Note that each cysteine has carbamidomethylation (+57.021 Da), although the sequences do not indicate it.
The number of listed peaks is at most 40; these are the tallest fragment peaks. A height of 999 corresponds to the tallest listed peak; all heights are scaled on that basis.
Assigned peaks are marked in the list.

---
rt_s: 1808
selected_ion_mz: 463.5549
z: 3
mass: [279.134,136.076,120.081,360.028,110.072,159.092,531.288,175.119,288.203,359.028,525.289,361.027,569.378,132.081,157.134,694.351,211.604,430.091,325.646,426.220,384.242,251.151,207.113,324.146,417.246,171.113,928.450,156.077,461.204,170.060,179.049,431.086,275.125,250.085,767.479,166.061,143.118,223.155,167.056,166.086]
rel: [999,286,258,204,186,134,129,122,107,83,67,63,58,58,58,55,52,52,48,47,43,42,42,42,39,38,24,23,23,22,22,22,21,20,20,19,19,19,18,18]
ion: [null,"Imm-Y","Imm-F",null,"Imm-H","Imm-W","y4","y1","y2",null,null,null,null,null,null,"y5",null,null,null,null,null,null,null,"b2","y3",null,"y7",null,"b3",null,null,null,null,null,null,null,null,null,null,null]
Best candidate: WHHSFYNELR
Probability: 0.99
Competing matches: none in contention
Theoretical neutral mass: 1387.6422 Da | Precursor error: +0.5 ppm | Intensity explained: 39% | Bonds covered: 7 of 9 | Observed mass: 1387.643 Da | Peptide ends: one end was not made by the enzyme

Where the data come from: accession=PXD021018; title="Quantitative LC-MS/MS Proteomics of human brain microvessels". The sample was obtained from Homo sapiens. Sample details: material: brain microvessels; extract: tryptic peptides (FASP). Proteins were subjected to digestion with trypsin. Instrument = Q Exactive HF; fragmentation = HCD.